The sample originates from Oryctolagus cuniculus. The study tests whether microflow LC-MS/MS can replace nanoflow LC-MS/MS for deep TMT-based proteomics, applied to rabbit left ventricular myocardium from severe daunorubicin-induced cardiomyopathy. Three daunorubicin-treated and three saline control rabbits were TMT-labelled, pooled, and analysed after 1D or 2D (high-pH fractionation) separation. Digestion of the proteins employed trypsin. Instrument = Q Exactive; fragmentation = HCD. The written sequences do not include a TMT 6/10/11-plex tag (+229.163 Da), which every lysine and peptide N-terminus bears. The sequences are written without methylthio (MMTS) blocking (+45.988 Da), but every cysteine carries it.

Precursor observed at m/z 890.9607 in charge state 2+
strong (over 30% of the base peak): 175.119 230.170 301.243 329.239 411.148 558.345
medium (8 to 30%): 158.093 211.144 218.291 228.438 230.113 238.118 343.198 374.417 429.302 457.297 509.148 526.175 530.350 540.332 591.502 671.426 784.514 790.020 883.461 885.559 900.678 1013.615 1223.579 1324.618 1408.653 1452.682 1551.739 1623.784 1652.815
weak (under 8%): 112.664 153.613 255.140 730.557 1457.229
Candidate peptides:
1. VQTIITQLEDSCR (0.99)
PTMs: only the fixed ones
Mass error: +0.4 ppm
What each peak is:
158.093,y1-NH3
175.119,y1
230.113,int QT
230.170,whole tag
301.243,a1
329.239,b1
343.198,int QTI
411.148,y3
429.302,a2
457.297,b2
509.148,y4-NH3
526.175,y4
530.350,a3
540.332,b3-H2O
558.345,b3
671.426,b4
784.514,b5
885.559,b6
1013.615,b7
1223.579,y10
1324.618,y11
1452.682,y12